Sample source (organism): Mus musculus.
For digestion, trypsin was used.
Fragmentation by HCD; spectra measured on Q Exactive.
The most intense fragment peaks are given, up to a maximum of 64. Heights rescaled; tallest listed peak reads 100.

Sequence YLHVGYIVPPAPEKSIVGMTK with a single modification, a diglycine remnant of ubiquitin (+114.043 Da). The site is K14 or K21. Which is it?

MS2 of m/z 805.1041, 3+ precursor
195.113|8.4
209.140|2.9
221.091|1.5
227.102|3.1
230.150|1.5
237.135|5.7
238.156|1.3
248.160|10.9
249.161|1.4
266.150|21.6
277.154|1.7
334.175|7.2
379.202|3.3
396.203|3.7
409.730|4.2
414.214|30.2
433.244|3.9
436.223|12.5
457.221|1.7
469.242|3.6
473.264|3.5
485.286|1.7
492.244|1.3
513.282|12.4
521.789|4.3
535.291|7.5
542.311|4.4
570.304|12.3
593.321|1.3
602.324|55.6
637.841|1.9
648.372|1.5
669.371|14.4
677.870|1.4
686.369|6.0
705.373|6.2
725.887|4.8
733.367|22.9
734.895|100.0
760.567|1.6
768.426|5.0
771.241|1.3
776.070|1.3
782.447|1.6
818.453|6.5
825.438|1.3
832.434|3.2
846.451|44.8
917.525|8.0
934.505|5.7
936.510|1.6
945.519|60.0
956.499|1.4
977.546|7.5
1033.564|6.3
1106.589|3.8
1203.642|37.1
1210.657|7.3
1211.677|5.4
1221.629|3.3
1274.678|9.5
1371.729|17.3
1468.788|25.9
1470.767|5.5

The modification lies on K14, hence YLHVGYIVPPAPEK(gg)SIVGMTK. y2 at 248.160, y4 at 436.223 and y5 at 535.291 can be explained by K14 but not by K21.

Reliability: 0.99
Identified fragments: 248.160 (y2); 379.202 (y3); 436.223 (y4); 535.291 (y5); 648.372 (y6); 977.546 (y8); 1106.589 (y9); 1203.642 (y10); 602.324 (y10²⁺); 1274.678 (y11); 637.841 (y11²⁺); 1371.729 (y12); 686.369 (y12²⁺); 1468.788 (y13); 734.895 (y13²⁺); 277.154 (b2); 414.214 (b3); 513.282 (b4); 570.304 (b5); 733.367 (b6); 846.451 (b7); 945.519 (b8); 473.264 (b8²⁺); 521.789 (b9²⁺); 1210.657 (b11); 230.150 (y2-H2O); 593.321 (y10-H2O²⁺); 725.887 (y13-H2O²⁺); 396.203 (b3-H2O); 249.161 (a2); 485.286 (a4); 542.311 (a5); 705.373 (a6); 818.453 (a7); 917.525 (a8); 195.113 (internal PP); 209.140 (internal HV-CO); 221.091 (internal GY); 227.102 (internal PE); 237.135 (internal HV); 266.150 (internal PPA); 334.175 (internal GYI); 433.244 (internal VGYI); 457.221 (internal HVGY); 469.242 (internal PEK(gg)); 492.244 (internal PPAPE); 768.426 (internal PEK(gg)SIV)